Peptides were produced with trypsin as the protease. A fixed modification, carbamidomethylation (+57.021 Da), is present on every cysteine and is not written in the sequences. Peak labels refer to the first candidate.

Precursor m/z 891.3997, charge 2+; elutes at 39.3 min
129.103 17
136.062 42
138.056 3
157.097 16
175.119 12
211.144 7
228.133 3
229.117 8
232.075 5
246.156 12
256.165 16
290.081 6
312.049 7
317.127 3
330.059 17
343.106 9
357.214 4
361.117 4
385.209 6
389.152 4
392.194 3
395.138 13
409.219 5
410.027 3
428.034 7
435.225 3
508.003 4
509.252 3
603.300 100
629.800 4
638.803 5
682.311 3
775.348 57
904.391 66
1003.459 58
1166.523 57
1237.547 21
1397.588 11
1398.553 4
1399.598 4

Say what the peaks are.
mz,ion
129.10,a2
157.10,b2
175.12,y1
229.12,internal-VE
232.08,internal-CA
246.16,y2
256.17,b3
290.08,internal-EC
343.11,internal-ECA-H2O
357.21,a4
361.12,internal-ECA
385.21,b4
389.15,internal-VEC
392.19,y3-NH3
395.14,internal-CAY
409.22,y3
603.30,y5
775.35,y7
904.39,y8
1003.46,y9
1166.52,y10
1397.59,y12

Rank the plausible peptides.
GVVECAYVEGDGHYAR [0.99]

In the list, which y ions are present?
y1, y2, y3, y5, y7, y8, y9, y10 and y12.

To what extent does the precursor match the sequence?
The m/z should be 891.3992 in theory, so the error is +0.5 ppm.

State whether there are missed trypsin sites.
The peptide contains none.

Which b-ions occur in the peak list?
b2, b3 and b4.